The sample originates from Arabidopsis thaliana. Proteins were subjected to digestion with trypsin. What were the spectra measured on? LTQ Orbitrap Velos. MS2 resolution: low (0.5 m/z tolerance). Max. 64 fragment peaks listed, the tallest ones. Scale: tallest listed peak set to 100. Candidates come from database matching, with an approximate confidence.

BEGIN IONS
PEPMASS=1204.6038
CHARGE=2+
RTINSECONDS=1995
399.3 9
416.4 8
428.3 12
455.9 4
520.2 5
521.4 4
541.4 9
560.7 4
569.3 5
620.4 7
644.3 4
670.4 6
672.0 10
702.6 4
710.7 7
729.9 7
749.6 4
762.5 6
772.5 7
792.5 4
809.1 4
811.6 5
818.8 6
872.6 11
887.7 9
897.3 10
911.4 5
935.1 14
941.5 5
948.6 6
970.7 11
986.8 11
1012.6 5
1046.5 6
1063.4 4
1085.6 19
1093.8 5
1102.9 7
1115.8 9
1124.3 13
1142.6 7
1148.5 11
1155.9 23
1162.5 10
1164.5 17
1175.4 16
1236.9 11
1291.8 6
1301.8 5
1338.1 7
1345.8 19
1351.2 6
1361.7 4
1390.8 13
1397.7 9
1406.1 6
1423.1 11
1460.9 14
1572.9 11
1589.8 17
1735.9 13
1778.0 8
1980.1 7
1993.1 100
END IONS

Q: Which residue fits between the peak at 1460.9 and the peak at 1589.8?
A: Taking the difference yields 128.9, in agreement with glutamate (E), residue mass 129.0.

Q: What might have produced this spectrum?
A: (ac)-ASNIIMFEDIFVVDKLDPDGK
P(correct): 0.99
Alternatives: none

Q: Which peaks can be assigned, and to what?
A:
mz,ion
1993.1,b17
1345.8,y12
1085.6,y10
1589.8,y14
1460.9,y13
428.3,b4
1148.5,y20++ or a10
986.8,y9
1572.9,y14-NH3
887.7,y8
399.3,y4-NH3
541.4,b5
416.4,y4
772.5,y7
948.6,b8
1046.5,b9-NH3
1063.4,b9

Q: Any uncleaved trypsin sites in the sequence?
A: 1, after K15.

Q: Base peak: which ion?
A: At m/z 1993.1: b17, corresponding to the first 17 residues (ASNIIMFEDIFVVDKLD), charge 1+.

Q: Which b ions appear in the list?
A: b4, b5, b8, b9 and b17.